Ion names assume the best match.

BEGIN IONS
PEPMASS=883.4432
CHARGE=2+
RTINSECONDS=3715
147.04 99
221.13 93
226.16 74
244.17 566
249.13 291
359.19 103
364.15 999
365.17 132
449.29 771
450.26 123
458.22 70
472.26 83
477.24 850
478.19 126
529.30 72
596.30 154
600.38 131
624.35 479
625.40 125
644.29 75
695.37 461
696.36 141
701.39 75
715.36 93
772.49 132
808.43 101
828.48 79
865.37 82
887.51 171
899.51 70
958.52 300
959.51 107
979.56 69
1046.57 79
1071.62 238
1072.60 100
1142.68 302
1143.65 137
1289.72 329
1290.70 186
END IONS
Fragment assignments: 147.04: y1 +K; 244.17: y2 +P; 359.19: y3 +D; 472.26: y4 +I; 600.38: y5 +Q; 701.39: y6 +T; 772.49: y7 +A; 887.51: y8 +D; 958.52: y9 +A; 1071.62: y10 +L; 1142.68: y11 +A; 1289.72: y12 +F; 249.13: b2 +(pyro)-QH; 364.15: b3 +D; 477.24: b4 +I; 624.35: b5 +F; 695.37: b6 +A; 808.43: b7 +L; 226.16: y2-H2O; 221.13: a2; 449.29: a4; 596.30: a5; 365.17: b3 M+1; 478.19: b4 M+1; 625.40: b5 M+1; 696.36: b6 M+1; 959.51: y9 M+1; 1072.60: y10 M+1; 1143.65: y11 M+1; 1290.70: y12 M+1
What it could be:
#1 (pyro)-QHDIFALADATQIDPK (0.99)
Mods: cyclisation to pyroglutamate on the N-terminus
Molecular formula: C79H120N20O26
Calculated mass: 1764.8683 Da
Matched intensity: 91%
Cleavages seen: 14 of 15
From protein: Succinate--CoA ligase [ADP-forming] subunit beta, mitochondrial (Tb10.6k15.3250, Q38AM2)
Position in protein: 342-357
Taxon: Trypanosoma brucei

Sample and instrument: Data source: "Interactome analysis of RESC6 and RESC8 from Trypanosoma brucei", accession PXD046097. The sample was sourced from Trypanosoma brucei. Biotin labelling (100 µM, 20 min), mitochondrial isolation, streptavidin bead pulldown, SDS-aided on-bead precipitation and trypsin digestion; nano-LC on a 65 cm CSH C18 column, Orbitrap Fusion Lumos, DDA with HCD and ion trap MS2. Recorded for this sample: strain: procyclic form 29-13; material: mitochondrial extract; extract: streptavidin pulldown of biotinylated proteins; genotype: RESC6-TurboID, RESC14 RNAi. The proteins were cleaved with trypsin. The instrument was Orbitrap Fusion Lumos, and the fragmentation method was HCD. Expect fragment mass errors of up to 0.5 m/z.